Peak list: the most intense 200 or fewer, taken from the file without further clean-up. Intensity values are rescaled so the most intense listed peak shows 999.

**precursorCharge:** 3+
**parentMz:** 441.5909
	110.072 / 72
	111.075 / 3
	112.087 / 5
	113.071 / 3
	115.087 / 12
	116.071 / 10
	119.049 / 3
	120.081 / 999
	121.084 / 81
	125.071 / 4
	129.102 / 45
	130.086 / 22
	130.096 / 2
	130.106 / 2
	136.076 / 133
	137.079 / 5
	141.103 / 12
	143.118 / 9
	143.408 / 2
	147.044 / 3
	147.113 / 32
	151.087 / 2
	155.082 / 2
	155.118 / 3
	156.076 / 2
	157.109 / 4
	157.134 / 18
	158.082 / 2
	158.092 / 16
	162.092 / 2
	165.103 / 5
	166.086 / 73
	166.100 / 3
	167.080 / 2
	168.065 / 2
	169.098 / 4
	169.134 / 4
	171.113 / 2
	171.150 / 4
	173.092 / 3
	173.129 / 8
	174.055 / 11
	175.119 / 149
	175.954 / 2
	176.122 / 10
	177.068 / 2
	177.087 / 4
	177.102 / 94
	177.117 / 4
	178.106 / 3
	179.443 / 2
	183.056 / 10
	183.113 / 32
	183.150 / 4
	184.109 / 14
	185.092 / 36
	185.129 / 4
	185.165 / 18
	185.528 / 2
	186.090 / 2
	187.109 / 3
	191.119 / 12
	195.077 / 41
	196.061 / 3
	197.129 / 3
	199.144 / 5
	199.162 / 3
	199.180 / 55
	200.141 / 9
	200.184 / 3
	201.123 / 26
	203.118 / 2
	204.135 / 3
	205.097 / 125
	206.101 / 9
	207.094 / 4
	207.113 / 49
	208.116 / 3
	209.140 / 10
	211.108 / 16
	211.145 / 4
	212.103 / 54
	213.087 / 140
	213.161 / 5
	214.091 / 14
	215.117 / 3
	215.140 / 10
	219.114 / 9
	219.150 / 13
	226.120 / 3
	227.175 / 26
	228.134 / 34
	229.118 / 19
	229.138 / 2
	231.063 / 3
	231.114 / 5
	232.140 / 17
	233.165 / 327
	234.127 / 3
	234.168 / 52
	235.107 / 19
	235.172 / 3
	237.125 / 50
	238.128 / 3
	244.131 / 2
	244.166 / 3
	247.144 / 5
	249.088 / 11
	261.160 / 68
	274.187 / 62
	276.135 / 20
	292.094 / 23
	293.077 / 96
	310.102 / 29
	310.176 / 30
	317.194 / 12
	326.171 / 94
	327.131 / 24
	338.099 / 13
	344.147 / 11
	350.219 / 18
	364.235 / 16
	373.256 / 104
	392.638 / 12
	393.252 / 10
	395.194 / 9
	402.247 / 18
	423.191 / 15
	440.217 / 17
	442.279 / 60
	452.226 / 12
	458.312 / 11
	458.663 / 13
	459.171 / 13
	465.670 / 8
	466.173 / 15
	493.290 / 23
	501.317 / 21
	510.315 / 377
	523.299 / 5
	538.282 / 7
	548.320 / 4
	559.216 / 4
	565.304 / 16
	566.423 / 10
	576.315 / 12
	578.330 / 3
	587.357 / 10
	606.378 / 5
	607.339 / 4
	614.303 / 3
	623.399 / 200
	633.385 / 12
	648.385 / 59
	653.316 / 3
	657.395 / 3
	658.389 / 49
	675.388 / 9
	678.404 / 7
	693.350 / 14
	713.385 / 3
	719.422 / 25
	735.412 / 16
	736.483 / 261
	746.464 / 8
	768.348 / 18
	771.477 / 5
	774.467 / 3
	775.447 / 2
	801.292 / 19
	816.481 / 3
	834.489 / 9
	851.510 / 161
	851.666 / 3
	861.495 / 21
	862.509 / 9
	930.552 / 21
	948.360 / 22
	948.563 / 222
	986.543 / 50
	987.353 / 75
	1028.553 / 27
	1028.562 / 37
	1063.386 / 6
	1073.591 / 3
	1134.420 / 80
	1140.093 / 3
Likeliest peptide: FLNPDLLHVVR
Reliability: 0.99
Chemical formula: C62H99N17O15 | Theoretical neutral mass: 1321.7507 Da | Mass error: +0.2 ppm | Share of listed intensity explained: 64% | Taxon: Spodoptera frugiperda | Observed mass: 1321.751 Da
Peaks accounted for: imm. H at 110.07, imm. H M+1 at 111.08, imm. R-NH3 at 112.09, imm. F at 120.08, imm. F M+1 at 121.08, y1-H2O at 157.11, y1-NH3 at 158.09, int(VV-CO) at 171.15, y1 at 175.12, y1 M+1 at 176.12, int(NP-CO) at 184.11, int(PD-CO) at 185.09, int(VV) at 199.14, int(LL-CO) at 199.18, int(LN-CO) at 200.14, int(LL-CO) M+1 at 200.18, int(DL-CO) at 201.12, int(NP) at 212.10, int(PD) at 213.09, int(PD) M+1 at 214.09, int(LL) at 227.18, int(LN) at 228.13, int(DL) at 229.12, int(LN) M+1 at 229.14, a2 at 233.17, a2 M+1 at 234.17, a2 M+2 at 235.17, b2 at 261.16, y2 at 274.19, int(PDL) at 326.17, int(NPD) at 327.13, int(LHV) at 350.22, int(LLH) at 364.24, y3 at 373.26, int(LNPD) at 440.22, y4-NH3 at 493.29, y4 at 510.32, y9-NH3(2+) at 523.30, int(PDLLH) at 576.32, y5-NH3 at 606.38, y5 at 623.40, int(PDLLHV) at 675.39, y6 at 736.48, y7-NH3 at 834.49, y7 at 851.51, y8-H2O at 930.55, y8 at 948.56

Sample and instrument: Species in the dataset: Spodoptera frugiperda and Trichoplusia ni. Experimental condition: strain: Sf21; material: cells; extract: tryptic peptides, high pH reversed-phase prefractionated; method: MaxQuant Andromeda peak list, HCD FTMS. enzyme=trypsin. Peaks come from MaxQuant's processed lists, in which most multiply charged fragments are given as 1+.